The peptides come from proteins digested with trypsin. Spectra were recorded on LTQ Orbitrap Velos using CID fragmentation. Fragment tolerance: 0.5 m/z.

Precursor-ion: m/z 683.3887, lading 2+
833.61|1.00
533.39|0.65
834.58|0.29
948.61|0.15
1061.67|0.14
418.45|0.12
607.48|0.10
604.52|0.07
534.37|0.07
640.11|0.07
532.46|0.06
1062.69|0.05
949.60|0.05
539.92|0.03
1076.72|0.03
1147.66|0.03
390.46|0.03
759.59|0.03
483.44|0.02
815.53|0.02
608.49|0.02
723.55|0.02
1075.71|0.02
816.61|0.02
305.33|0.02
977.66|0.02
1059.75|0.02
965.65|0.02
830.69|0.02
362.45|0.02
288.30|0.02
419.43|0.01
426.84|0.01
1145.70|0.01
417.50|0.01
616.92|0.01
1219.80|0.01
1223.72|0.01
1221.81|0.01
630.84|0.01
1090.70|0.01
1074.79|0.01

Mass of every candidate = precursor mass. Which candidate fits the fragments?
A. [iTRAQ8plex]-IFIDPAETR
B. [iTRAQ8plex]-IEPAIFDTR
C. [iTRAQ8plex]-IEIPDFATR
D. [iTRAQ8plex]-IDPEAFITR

D
Matched fragment ions of the b and y series: 3 for A, 3 for B, 4 for C and 11 for D.

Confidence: 0.99
Annotation: 607.48 (y5); 833.61 (y7); 948.61 (y8); 418.45 (b1); 533.39 (b2); 759.59 (b4); 977.66 (b6); 1090.70 (b7); 815.53 (y7-H2O); 390.46 (a1); 419.43 (b1 13C); 534.37 (b2 13C); 608.49 (y5 13C); 834.58 (y7 13C); 949.60 (y8 13C)